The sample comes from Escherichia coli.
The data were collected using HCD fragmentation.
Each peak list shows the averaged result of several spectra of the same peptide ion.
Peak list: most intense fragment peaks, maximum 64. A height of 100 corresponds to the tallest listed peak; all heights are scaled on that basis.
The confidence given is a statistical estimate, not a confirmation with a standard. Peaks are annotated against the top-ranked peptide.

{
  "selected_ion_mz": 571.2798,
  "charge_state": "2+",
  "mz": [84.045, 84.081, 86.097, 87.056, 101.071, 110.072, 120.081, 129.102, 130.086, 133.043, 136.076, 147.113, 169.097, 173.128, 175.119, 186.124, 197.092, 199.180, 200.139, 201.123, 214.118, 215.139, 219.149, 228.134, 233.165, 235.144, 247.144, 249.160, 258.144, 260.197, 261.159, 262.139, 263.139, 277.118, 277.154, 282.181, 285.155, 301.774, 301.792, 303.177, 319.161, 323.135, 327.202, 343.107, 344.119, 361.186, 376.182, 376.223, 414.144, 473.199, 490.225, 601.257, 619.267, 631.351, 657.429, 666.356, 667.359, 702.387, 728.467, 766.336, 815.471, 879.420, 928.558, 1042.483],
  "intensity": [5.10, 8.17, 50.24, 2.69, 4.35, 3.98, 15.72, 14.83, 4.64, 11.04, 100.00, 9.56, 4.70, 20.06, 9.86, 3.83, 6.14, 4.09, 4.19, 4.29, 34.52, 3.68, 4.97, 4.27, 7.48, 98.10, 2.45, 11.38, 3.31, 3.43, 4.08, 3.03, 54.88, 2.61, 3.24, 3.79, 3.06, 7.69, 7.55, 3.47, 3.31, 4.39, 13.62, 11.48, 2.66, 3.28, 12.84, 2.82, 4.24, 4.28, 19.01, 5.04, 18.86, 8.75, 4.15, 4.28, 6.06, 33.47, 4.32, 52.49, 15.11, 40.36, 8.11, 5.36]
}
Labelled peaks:
* 147.113 = y1 +K
* 262.139 = y2 +D
* 319.161 = y3 +G
* 376.182 = y4 +G
* 490.225 = y5 +N
* 619.267 = y6 +E
* 766.336 = y7 +F
* 879.420 = y8 +I
* 1042.483 = y9 +Y
* 263.139 = b2 +VY
* 376.223 = b3 +I
* 129.102 = y1-H2O
* 130.086 = y1-NH3
* 473.199 = y5-NH3
* 601.257 = y6-H2O
* 235.144 = a2
* 233.165 = internal IF-CO
* 249.160 = internal YI-CO
* 261.159 = internal IF
* 277.118 = internal FE
* 277.154 = internal YI
* 344.119 = internal NGGD
* 84.045 = imm E-H2O
* 84.081 = imm K-NH3
* 86.097 = imm L/I
* 87.056 = imm N
* 120.081 = imm F
* 136.076 = imm Y
Possible identities:
- VYIFENGGDK: very high
Share of listed intensity explained: 67% | Cleavages seen: 9 of 9 | Protein: Polyphosphate kinase (ppk, P0A7B1) | Species: Escherichia coli